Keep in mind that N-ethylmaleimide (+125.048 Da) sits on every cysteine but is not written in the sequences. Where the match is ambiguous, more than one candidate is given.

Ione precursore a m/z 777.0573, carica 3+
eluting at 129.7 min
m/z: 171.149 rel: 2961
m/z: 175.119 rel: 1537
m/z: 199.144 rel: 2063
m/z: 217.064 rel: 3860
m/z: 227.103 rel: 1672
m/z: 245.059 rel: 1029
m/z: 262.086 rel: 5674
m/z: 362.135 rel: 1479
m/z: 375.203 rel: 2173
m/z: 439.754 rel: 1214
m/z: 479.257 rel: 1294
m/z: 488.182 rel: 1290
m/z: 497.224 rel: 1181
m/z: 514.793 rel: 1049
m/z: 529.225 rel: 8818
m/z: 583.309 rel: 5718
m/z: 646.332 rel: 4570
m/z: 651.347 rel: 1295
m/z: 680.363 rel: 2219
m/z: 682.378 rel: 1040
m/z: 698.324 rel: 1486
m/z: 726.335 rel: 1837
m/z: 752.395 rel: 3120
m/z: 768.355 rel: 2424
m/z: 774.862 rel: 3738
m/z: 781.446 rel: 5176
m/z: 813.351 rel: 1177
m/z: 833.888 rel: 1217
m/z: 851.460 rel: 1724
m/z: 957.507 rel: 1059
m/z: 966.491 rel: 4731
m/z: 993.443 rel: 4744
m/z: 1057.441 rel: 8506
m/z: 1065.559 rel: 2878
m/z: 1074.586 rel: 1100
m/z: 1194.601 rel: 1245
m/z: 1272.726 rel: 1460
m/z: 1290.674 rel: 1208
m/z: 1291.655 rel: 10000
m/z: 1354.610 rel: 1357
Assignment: VVPKEEVPPPTVPM(+15.99)DYSW(+15.99)AR (unlikely)
Measured neutral mass: 2328.150 Da
Peak assignments: [(171.149, "a2"), (175.119, "y1"), (199.144, "b2"), (439.754, "b8++"), (497.224, "y8-CH4SO++"), (529.225, "y8++"), (583.309, "PKEEV internal"), (680.363, "PKEEVP internal"), (682.378, "b6"), (698.324, "y5"), (726.335, "y12++"), (774.862, "y13++"), (781.446, "b7"), (813.351, "y6"), (993.443, "y8-CH4SO"), (1057.441, "y8"), (1272.726, "b12"), (1354.610, "y11")]

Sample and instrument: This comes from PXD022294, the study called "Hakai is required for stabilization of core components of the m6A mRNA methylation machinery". Taxon: Drosophila melanogaster. Conditions of this sample: strain: S2R+; material: cells; genotype: control knockdown (lacZ dsRNA). Cleavage enzyme: trypsin. Tandem mass spectra were obtained on Q Exactive Plus by means of HCD fragmentation.